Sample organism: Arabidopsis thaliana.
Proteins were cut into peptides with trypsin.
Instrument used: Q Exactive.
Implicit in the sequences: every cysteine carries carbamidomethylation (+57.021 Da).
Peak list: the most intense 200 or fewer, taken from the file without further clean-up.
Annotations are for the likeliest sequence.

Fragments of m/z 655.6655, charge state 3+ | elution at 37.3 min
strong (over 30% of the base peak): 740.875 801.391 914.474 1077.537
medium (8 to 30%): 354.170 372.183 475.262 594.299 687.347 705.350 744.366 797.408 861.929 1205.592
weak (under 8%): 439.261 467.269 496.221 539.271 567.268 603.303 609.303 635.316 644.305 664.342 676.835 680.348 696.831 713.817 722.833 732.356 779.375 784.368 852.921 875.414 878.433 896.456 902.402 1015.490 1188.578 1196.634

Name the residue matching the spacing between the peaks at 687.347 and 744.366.
A residue mass of 57.021, that of glycine (G), matches the observed gap of 57.019.

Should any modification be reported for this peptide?
No, none.

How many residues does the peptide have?
Length: 18 residues.

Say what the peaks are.
475.262 y4
687.347 y6 +PD
744.366 y7 +G
801.391 y8 +G
914.474 y9 +L
1077.537 y10 +Y
539.271 y10(2+)
1205.592 y11 +Q
603.303 y11(2+)
676.835 y12(2+) +F
705.350 y13(2+) +G
740.875 y14(2+) +A
797.408 y15(2+) +L
861.929 y16(2+) +E
372.183 b3 +ELE
784.368 y8-NH3
896.456 y9-H2O
1188.578 y11-NH3
594.299 y11-H2O(2+)
696.831 y13-NH3(2+)
732.356 y14-NH3(2+)
852.921 y16-H2O(2+)
354.170 b3-H2O
496.221 int GFQY

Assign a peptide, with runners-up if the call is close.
{"ELELAGFQYLGGPDDGKR": "99%"}